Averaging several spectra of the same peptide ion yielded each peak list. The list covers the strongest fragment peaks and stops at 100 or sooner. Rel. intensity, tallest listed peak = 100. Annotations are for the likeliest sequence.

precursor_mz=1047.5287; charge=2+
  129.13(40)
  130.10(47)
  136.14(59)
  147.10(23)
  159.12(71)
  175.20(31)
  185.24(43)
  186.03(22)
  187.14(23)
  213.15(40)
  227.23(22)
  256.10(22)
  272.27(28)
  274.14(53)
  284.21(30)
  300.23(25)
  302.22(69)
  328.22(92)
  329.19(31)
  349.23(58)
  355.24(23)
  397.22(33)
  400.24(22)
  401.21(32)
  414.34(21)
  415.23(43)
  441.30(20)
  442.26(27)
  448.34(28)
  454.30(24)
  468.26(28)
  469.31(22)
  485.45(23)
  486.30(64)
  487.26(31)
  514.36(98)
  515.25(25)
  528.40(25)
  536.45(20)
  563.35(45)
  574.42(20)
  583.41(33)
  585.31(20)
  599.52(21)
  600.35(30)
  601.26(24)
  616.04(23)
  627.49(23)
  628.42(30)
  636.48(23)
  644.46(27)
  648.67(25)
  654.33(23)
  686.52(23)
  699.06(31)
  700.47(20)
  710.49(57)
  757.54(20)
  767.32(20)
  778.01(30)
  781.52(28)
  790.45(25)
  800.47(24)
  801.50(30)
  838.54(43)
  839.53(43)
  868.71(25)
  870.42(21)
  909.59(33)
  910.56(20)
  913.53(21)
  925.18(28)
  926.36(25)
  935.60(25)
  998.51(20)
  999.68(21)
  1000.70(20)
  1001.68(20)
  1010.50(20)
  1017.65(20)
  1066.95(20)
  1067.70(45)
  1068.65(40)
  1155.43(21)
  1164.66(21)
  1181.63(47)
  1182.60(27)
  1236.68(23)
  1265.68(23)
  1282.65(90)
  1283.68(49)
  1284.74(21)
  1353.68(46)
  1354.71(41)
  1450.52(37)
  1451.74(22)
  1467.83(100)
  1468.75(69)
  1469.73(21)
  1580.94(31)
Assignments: y1-H2O+ at 129.13, y1+ at 147.10, imm(W) at 159.12, a2+ at 185.24, b2+ at 213.15, a3+ at 300.23, b3+ at 328.22, y3+ at 349.23, y4+ at 448.34, a4+ at 486.30, b4+ at 514.36, b4+ iso1 at 515.25, y5+ at 563.35, b5+ at 627.49, y6+ at 710.49, y7+ at 781.52, y8+ at 838.54, y9+ at 909.59, y9+ iso1 at 910.56, b8+ at 913.53, b9-NH3+ or y10+ at 1010.50, y11+ at 1067.70, y12+ at 1181.63, y12+ iso1 at 1182.60, y13-NH3+ at 1265.68, y13+ at 1282.65, y13+ iso1 at 1283.68, y14+ at 1353.68, y14+ iso1 at 1354.71, y15+ at 1467.83, y15+ iso1 at 1468.75, y16+ at 1580.94
Top candidate: IVDWINATNGTAGAFDVTTK [0.99]
Elemental formula: C93H144N24O31 | Share of listed intensity explained: 44% | Cleavages seen: 16 of 19 | Order taken from the database: I1-V2, G10-T11

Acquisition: Sampled organism(s): Zea mays. Spectra were acquired by HCD fragmentation. Low-resolution MS/MS; allow 0.5 m/z on fragment masses.